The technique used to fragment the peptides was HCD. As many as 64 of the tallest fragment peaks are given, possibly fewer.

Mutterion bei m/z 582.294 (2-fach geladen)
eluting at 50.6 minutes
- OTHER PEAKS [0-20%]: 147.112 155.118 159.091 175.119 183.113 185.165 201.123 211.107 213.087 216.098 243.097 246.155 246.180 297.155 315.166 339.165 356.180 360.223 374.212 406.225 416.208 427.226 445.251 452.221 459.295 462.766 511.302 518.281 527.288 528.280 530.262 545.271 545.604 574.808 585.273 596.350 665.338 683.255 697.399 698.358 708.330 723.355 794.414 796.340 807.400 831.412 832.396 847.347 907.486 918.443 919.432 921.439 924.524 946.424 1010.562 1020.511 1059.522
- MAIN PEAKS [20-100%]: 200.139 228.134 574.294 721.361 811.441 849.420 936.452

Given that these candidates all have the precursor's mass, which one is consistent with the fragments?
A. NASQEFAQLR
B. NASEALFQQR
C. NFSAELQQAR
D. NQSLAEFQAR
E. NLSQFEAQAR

E

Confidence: high, 99%
What each peak is: 175.12 is y1, 183.11 is int(LS-H2O), 200.14 is a2, 201.12 is int(LS), 211.11 is b2-NH3, 216.10 is int(SQ), 228.13 is b2, 246.16 is y2, 297.16 is b3-H2O, 315.17 is b3, 374.21 is y3, 416.21 is y7-H2O++, 445.25 is y4, 574.29 is y5, 721.36 is y6, 831.41 is y7-H2O, 832.40 is y7-NH3, 849.42 is y7, 919.43 is y8-NH3, 936.45 is y8